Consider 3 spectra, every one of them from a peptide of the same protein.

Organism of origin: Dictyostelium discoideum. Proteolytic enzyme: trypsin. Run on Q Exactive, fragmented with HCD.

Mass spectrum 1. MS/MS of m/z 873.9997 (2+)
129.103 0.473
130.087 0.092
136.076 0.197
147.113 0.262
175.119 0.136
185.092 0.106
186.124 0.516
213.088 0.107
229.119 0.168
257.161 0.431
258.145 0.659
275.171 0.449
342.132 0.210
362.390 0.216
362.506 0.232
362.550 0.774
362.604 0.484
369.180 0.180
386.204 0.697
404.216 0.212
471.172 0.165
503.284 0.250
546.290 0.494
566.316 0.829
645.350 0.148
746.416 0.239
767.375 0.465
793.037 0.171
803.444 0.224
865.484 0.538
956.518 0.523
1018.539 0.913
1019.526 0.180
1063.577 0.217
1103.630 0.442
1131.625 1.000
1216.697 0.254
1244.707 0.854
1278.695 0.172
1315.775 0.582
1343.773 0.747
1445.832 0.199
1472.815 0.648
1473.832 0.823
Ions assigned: {"y1-H2O": 129.103, "y1-NH3": 130.087, "imm Y": 136.076, "y1": 147.113, "internal-VE": 229.119, "y2-H2O": 257.161, "y2-NH3": 258.145, "y2": 275.171, "y3-H2O": 386.204, "y3": 404.216, "y4": 503.284, "b9++": 566.316, "b6": 803.444, "precursor-NH3++": 865.484, "b8": 1018.539, "a9": 1103.630, "b9": 1131.625, "b10": 1244.707, "a11": 1315.775, "b11": 1343.773, "b12": 1472.815}
Interpretation: YRQEIITNLLVEQK (99%)

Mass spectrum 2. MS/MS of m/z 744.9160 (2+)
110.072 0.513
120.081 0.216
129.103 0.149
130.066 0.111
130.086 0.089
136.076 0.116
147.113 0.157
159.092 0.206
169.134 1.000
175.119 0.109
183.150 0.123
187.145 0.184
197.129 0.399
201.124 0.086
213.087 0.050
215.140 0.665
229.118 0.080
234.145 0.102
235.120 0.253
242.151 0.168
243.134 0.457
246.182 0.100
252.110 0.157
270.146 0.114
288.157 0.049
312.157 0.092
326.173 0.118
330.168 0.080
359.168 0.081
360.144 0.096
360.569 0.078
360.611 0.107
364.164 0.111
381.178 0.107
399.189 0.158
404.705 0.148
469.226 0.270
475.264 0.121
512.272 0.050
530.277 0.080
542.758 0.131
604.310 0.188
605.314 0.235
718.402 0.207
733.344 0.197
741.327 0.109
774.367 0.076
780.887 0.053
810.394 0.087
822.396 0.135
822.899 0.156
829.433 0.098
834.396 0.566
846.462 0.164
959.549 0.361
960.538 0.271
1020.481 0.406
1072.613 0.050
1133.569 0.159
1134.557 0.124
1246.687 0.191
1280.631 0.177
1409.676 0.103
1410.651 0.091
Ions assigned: {"y1-H2O": 129.103, "y1-NH3": 130.086, "y1": 147.113, "a2": 215.140, "b2": 243.134, "y2": 246.182, "internal-SSI-H2O": 270.146, "internal-SSI": 288.157, "b3-H2O": 312.157, "b3": 330.168, "internal-TEE": 360.144, "b4-H2O": 399.189, "b5-H2O": 512.272, "b5": 530.277, "y5": 605.314, "y6": 718.402, "y7-NH3": 829.433, "y7": 846.462, "y8": 959.549, "y9": 1072.613, "y11": 1246.687}
Interpretation: LESSILQLTEEVK (99%)

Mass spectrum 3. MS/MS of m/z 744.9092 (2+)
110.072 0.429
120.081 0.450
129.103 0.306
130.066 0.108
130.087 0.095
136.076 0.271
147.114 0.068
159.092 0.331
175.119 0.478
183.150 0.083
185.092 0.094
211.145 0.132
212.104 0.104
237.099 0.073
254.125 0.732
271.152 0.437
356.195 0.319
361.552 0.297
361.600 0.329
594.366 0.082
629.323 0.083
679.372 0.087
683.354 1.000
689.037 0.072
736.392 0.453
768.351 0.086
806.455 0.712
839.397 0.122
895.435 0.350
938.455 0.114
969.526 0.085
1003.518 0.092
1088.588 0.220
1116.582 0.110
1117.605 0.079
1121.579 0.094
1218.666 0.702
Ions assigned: {"imm F": 120.081, "imm Y": 136.076, "y1": 175.119, "internal-PI-CO": 183.150, "internal-PI": 211.145, "b2-NH3": 254.125, "b2": 271.152, "y3-NH3": 356.195, "b5": 594.366, "y11-NH3++": 679.372, "y5": 683.354, "precursor-NH3++": 736.392, "b7": 806.455, "y7": 895.435, "b8": 969.526, "a9": 1088.588, "b9": 1116.582, "y9": 1121.579, "y10": 1218.666}
Interpretation: NRPIIPDYFPTR (99%)

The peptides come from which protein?
Dual specificity protein kinase shkB (shkB, Q54IP4).

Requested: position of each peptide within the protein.
LESSILQLTEEVK (8-20), YRQEIITNLLVEQK (77-90), NRPIIPDYFPTR (393-404).

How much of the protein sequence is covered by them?
39/653 residues (6%).